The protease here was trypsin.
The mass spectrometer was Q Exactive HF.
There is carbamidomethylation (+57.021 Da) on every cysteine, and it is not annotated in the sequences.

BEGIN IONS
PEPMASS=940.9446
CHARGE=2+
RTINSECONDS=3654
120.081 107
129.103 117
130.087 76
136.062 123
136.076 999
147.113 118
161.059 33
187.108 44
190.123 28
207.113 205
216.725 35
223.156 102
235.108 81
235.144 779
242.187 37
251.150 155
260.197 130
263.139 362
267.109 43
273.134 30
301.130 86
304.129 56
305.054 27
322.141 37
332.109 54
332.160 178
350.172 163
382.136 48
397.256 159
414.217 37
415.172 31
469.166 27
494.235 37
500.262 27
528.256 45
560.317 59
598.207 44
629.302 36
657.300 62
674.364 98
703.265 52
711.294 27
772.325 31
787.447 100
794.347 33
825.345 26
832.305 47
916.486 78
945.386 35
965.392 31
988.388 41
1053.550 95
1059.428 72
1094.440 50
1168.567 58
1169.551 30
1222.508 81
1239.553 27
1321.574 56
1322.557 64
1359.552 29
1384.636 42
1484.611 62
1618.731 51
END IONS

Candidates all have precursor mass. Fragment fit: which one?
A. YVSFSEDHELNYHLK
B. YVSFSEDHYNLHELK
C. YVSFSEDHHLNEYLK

Option A, YVSFSEDHELNYHLK. In terms of matched b and y ions, the counts are 17 for A, 10 for B and 10 for C.

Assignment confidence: 0.99
Fragment annotation:
120.081  immonium F
129.103  y1-H2O
130.087  y1-NH3
136.076  immonium Y
147.113  y1
187.108  internal-VS
207.113  internal-SF-CO
223.156  internal-HL-CO
235.108  internal-SF
235.144  a2
242.187  y2-H2O
251.150  internal-HL
260.197  y2
263.139  b2
267.109  internal-HE
273.134  internal-YH-CO
301.130  internal-YH
304.129  internal-SFS-H2O
322.141  internal-SFS
332.109  internal-SED
332.160  b3-H2O
350.172  b3
382.136  internal-EDH
397.256  y3
415.172  internal-NYH
469.166  internal-SEDH
494.235  internal-HELN
528.256  internal-LNYH
560.317  y4
674.364  y5
787.447  y6
916.486  y7
965.392  b8
1053.550  y8
1094.440  b9
1168.567  y9
1321.574  b11
1384.636  y11
1484.611  b12
1618.731  y13